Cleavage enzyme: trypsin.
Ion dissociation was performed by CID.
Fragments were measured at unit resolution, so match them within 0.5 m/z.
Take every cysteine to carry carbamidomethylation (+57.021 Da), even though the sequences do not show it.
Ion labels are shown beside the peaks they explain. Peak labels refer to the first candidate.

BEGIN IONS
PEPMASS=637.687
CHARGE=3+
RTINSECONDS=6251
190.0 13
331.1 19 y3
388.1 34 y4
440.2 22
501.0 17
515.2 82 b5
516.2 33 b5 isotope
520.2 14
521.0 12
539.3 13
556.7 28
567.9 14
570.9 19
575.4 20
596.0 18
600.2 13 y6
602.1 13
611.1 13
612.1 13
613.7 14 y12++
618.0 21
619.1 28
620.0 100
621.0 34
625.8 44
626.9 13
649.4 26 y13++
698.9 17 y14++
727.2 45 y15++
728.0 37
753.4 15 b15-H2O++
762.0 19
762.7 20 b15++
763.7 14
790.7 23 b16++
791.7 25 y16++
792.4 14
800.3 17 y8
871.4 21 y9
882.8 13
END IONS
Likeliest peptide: EAQEGVAIEIAEAVIGALK [0.95]
Molecular formula: C84H143N21O29; Monoisotopic mass: 1910.0361 Da; Intensity explained: 41%; Cleavages seen: 10 of 18; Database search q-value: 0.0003; Order not fixed by the main ion series: E1-Q3, I8-I10, E12-A13, V14-I15, A17-K19